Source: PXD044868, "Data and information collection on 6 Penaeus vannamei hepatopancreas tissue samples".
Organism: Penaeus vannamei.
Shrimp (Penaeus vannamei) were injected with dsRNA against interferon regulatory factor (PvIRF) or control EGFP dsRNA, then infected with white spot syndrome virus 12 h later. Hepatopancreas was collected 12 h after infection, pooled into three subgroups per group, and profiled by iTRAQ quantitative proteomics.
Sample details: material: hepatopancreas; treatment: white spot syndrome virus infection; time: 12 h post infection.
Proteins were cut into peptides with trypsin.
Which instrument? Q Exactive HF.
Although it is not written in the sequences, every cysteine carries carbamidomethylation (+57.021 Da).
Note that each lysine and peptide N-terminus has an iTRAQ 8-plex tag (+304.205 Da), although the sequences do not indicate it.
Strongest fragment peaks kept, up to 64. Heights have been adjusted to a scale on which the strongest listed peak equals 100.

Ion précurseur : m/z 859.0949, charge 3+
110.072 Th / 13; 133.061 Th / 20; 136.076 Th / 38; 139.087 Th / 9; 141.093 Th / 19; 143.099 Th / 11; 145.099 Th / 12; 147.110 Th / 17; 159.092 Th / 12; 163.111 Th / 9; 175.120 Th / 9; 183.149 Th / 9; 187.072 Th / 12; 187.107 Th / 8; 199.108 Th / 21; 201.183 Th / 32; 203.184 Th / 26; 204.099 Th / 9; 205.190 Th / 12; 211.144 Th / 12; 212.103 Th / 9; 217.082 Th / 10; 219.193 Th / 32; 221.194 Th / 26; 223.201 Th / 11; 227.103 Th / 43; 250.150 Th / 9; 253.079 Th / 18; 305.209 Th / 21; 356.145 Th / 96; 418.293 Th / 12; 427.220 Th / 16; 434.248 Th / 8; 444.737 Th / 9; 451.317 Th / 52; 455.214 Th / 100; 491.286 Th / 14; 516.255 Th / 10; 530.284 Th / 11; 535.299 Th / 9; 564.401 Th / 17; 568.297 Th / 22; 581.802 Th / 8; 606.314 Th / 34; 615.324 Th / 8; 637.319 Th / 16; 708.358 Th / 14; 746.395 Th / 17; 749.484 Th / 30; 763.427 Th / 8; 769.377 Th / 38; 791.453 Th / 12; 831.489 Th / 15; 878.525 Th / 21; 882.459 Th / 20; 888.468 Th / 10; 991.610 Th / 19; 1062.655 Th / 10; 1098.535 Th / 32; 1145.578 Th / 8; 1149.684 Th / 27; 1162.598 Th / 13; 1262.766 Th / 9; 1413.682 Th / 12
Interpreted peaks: 133.061: y1, 204.099: y2, 1162.598: y8, 581.802: y8 2+, 491.286: b1, 606.314: b2, 769.377: b3, 882.459: b4, 1098.535: b6, 1413.682: b9, 187.072: y2-NH3, 1145.578: y8-NH3, 888.468: int(PNKED), 136.076: Y immonium, 159.092: W immonium, 305.209: intact tag
Best match: WDYITDVTDPNKEDAAN
How sure: confident, 99%
Modifications: only the fixed ones | Theoretical neutral mass: 2574.2699 Da | Precursor error: -2.7 ppm | Share of listed intensity explained: 24% | Bonds covered: 8 of 16 | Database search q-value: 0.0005 | Protein: Angiotensin-converting enzyme (C7M84_002895, A0A3R7PPB7) | Location: 20-36 | Organism: Penaeus vannamei | Observed mass: 2574.263 Da